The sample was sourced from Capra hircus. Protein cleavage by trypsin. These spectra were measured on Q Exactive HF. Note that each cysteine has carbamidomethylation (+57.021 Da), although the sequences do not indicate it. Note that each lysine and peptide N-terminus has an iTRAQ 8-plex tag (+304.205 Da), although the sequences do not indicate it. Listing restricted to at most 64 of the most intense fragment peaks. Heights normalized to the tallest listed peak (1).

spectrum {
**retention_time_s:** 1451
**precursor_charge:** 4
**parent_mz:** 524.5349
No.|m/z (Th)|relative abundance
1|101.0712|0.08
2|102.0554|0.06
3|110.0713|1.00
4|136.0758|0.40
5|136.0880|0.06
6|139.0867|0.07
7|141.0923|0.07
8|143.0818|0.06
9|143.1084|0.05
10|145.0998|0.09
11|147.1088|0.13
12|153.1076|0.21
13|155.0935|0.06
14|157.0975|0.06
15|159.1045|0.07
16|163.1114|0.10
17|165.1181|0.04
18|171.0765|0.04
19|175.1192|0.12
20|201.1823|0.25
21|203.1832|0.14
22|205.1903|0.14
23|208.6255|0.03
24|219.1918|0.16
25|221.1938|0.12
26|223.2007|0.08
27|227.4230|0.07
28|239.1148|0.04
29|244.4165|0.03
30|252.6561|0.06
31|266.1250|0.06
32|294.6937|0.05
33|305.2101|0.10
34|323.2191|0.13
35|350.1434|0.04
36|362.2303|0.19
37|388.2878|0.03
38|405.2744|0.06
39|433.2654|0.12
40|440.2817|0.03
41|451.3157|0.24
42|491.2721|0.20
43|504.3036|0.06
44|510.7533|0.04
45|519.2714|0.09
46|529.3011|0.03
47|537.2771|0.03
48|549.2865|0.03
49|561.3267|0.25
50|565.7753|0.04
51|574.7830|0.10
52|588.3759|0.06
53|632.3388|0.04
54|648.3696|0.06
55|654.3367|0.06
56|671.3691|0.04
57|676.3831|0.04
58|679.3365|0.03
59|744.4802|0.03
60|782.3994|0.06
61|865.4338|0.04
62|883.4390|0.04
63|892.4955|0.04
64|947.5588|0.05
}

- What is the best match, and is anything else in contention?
  GEYQTHQPVYHK - confident

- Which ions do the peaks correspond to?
  y1 at 451.32 | y2 at 588.38 | y2(2+) at 294.69 | y5 at 947.56 | b1 at 362.23 | b2 at 491.27 | b3 at 654.34 | b4 at 782.40 | b5 at 883.44 | b6(2+) at 510.75 | b7(2+) at 574.78 | y8-18(2+) at 648.37 | b5-18 at 865.43 | b7-18(2+) at 565.78 | internal TH at 239.11 | internal HQ at 266.13 | Q immonium at 101.07 | E immonium at 102.06 | H immonium at 110.07 | Y immonium at 136.08 | tag ion at 305.21

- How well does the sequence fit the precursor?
  Since the calculated m/z is 524.5350, the error works out to -0.1 ppm.

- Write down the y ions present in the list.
  y1, y2 and y5.

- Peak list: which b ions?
  b1, b2, b3, b4, b5, b6 and b7.